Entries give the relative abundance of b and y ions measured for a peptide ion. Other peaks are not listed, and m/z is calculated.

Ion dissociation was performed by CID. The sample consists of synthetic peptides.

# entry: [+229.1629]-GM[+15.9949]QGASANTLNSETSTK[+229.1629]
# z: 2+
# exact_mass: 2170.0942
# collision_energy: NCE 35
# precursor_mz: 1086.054
mass/charge	Relative	assignment
564.355	50	y3
665.403	100	y4
881.478	100	y6
995.521	100	y7
1063.504	50	b9
1108.605	50	y8
1323.695	50	y10
1481.765	50	y12

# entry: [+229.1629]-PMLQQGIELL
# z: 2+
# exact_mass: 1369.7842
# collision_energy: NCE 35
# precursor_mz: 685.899
mass/charge	Relative	assignment
245.186	9	y2
458.263	14	b2
487.313	18	y4
571.348	100	b3
800.451	50	y7
827.465	14	b5
884.486	18	b6
997.570	41	b7
1126.613	55	b8
1239.697	9	b9

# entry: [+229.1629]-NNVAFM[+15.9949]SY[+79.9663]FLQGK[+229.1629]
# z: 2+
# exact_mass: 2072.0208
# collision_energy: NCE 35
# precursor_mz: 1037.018
mass/charge	Relative	assignment
344.213	21	b1
376.276	74	y1
433.297	58	y2
458.256	60	b2
532.773	2	y6 2+
557.324	100	b3
561.356	40	y3
576.289	3	y7 2+
628.362	95	b4
649.806	1	y8 2+
674.440	38	y4
723.341	3	y9 2+
758.859	14	y10 2+
775.430	85	b5
808.393	13	y11 2+
821.508	47	y5
865.415	15	y12 2+
922.465	46	b6
1009.497	88	b7
1064.538	28	y6
1151.570	56	y7
1252.527	10	b8
1298.605	31	y8
1399.595	13	b9
1445.674	49	y9
1512.680	22	b10
1516.711	55	y10
1615.779	20	y11
1640.738	30	b11
1697.760	19	b12
1729.822	8	y12

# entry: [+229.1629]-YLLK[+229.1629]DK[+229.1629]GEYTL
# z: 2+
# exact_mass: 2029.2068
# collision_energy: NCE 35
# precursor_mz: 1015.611
mass/charge	Relative	assignment
393.234	29	b1
506.318	28	b2
546.347	9	b5 2+
619.402	8	b3
706.414	4	y8 2+
724.976	18	b6 2+
753.487	10	b7 2+
762.956	5	y9 2+
818.008	76	b8 2+
819.498	13	y10 2+
899.540	41	b9 2+
939.535	98	y6
950.063	29	b10 2+
976.660	13	b4
1054.562	13	y7
1091.687	100	b5
1411.820	9	y8
1524.904	7	y9
1637.988	7	y10

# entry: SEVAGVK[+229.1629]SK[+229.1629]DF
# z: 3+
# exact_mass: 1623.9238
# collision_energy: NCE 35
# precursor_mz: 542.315
mass/charge	Relative	assignment
166.086	2	y1
217.082	23	b2
281.113	16	y2
316.150	21	b3
363.205	1	y4 2+
387.187	16	b4
444.209	11	b5
450.771	31	b7 2+
494.287	11	b8 2+
591.368	22	y6 2+
619.879	100	y7 2+
638.371	7	y3
655.398	96	y8 2+
672.916	83	b9 2+
704.932	55	y9 2+
725.403	35	y4
730.430	13	b10 2+

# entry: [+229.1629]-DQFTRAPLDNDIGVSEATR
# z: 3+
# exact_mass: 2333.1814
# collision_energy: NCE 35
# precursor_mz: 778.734
mass/charge	Relative	assignment
345.197	9	b1
347.204	6	y3
439.240	6	b5 2+
473.256	3	b2
474.243	3	y9 2+
523.285	1	b7 2+
563.278	4	y5
579.827	4	b8 2+
588.778	7	y11 2+
620.324	4	b3
637.341	100	b9 2+
662.347	2	y6
694.362	7	b10 2+
719.368	12	y7
721.372	4	b4
751.875	48	b11 2+
808.418	4	b12 2+
832.452	37	y8
836.928	11	b13 2+
857.940	2	y16 2+
877.473	2	b5
886.462	9	b14 2+
929.978	7	b15 2+
931.474	12	y17 2+
947.479	4	y9
948.510	2	b6
994.500	12	b16 2+
995.503	20	y18 2+
1030.018	5	b17 2+
1045.563	2	b7
1061.522	48	y10
1080.542	3	b18 2+
1158.647	2	b8
1176.549	3	y11
1273.674	2	b9
1386.686	3	y13
1387.717	3	b10
1457.723	2	y14